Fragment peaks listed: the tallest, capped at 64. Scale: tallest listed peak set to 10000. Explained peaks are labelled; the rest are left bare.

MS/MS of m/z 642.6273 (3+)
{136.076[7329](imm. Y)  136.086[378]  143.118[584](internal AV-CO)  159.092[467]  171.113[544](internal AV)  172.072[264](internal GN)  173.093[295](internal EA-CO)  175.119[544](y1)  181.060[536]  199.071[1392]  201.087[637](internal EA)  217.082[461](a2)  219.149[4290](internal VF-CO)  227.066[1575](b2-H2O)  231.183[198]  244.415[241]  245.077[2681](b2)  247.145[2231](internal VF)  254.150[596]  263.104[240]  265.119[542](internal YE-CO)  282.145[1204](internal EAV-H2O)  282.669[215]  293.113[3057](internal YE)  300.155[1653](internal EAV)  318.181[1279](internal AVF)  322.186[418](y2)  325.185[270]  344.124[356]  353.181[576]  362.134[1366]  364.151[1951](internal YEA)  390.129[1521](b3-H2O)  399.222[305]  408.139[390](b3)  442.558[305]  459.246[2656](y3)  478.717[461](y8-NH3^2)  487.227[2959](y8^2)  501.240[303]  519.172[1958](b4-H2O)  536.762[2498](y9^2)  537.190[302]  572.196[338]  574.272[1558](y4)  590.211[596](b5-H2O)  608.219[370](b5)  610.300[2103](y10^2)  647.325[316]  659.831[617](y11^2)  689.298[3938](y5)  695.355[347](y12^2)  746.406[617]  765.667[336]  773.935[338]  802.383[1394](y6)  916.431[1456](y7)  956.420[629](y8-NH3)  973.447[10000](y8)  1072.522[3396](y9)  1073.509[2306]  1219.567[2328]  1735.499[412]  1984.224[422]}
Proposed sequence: EDYEAVFVGNIDDHFR [confident, 99%]
Mods: none
Formula: C86H120N22O29
Calculated monoisotopic mass: 1924.8592 Da
Precursor error: +0.5 ppm
Matched intensity: 82%
Organism: Homo sapiens
Neutral mass: 1924.860 Da
Stretches of unproven order: E1-D2

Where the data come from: The sample was taken from Homo sapiens. Sample conditions: run type: fraction series; strain: Hep3B; material: cells; health: hepatocellular carcinoma; method: Q Exactive, data-dependent LC-MS/MS; fraction: fraction 2. Fragmentation technique: HCD.